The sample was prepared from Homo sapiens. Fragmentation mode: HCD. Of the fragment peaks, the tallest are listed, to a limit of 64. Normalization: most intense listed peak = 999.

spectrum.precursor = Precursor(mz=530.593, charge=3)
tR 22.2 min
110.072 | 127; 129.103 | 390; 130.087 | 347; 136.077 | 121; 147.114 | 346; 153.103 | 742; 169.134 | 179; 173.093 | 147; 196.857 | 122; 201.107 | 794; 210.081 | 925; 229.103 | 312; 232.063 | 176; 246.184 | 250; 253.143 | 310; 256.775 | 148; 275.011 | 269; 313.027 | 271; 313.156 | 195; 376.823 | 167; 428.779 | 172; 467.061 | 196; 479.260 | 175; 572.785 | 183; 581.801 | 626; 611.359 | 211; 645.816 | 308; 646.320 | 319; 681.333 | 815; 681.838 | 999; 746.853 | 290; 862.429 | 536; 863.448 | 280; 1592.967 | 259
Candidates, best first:
1. PMAEGGGQNHHEVVK (90%)
Mods: none
Formula: C66H104N22O22S
Calculated monoisotopic mass: 1588.7416 Da
Matched intensity: 49%
Backbone bonds with an ion: 6 of 14
Organism: Homo sapiens
Precursor neutral mass: 1588.757 Da
Order not shown by the fragments: E4-H10, H11-V13
Labelled peaks:
110.072 | 127 "H immonium"; 129.103 | 390 "y1-18"; 130.087 | 347 "y1-17"; 136.077 | 121 "?"; 147.114 | 346 "y1"; 153.103 | 742 "?"; 169.134 | 179 "?"; 173.093 | 147 "?"; 196.857 | 122 "?"; 201.107 | 794 "a2"; 210.081 | 925 "?"; 229.103 | 312 "b2"; 232.063 | 176 "?"; 246.184 | 250 "y2"; 253.143 | 310 "?"; 256.775 | 148 "?"; 275.011 | 269 "?"; 313.027 | 271 "?"; 313.156 | 195 "?"; 376.823 | 167 "?"; 428.779 | 172 "?"; 467.061 | 196 "?"; 479.260 | 175 "?"; 572.785 | 183 "y11-17^2+"; 581.801 | 626 "?"; 611.359 | 211 "y5"; 645.816 | 308 "y12^2+"; 646.320 | 319 "y12^2+ 13C"; 681.333 | 815 "y13^2+"; 681.838 | 999 "y13^2+ 13C"; 746.853 | 290 "y14^2+"; 862.429 | 536 "?"; 863.448 | 280 "?"; 1592.967 | 259 "?"